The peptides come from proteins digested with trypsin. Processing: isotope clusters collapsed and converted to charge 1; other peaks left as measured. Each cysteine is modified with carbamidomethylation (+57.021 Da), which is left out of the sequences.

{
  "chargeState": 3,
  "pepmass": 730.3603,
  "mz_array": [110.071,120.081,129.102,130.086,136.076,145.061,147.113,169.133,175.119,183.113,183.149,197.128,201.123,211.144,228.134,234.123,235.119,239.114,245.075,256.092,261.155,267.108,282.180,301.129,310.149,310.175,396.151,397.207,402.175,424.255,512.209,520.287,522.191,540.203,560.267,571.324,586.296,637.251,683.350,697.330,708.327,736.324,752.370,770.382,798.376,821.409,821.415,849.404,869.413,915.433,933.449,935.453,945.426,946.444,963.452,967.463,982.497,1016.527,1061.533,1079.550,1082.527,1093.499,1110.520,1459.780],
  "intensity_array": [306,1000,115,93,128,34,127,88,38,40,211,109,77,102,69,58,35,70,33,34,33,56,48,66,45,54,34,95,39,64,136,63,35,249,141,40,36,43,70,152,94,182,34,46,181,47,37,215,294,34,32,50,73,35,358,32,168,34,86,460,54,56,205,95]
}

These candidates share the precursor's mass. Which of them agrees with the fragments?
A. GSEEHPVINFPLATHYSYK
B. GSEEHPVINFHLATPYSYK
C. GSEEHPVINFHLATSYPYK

Final answer: A, GSEEHPVINFPLATHYSYK. For the b and y ions, the match counts are 16 for A, 12 for B and 10 for C.

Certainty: firm, 99%
Fragment ions: 110.071 = imm(H) | 120.081 = imm(F) | 129.102 = y1-H2O | 130.086 = y1-NH3 | 136.076 = imm(Y) | 145.061 = b2 | 147.113 = y1 | 169.133 = int PV-CO | 183.149 = int PL-CO | 197.128 = int PV | 211.144 = int PL | 228.134 = int IN | 235.119 = int HP | 239.114 = int TH | 256.092 = b3-H2O | 267.108 = int EH | 282.180 = int PLA | 301.129 = int HY | 310.149 = int ATH | 310.175 = y2 | 396.151 = int EEH | 397.207 = y3 | 402.175 = int THY | 424.255 = int PVIN | 512.209 = a5 | 520.287 = int PLATH | 522.191 = b5-H2O | 540.203 = b5 | 560.267 = y4 | 571.324 = int PVINF | 637.251 = b6 | 683.350 = int PLATHY | 697.330 = y5 | 708.327 = a7 | 736.324 = b7 | 798.376 = y6 | 821.415 = a8 | 849.404 = b8 | 869.413 = y7 | 935.453 = a9 | 963.452 = b9 | 982.497 = y8 | 1061.533 = y9-H2O | 1079.550 = y9 | 1082.527 = a10 | 1093.499 = b10-NH3 | 1110.520 = b10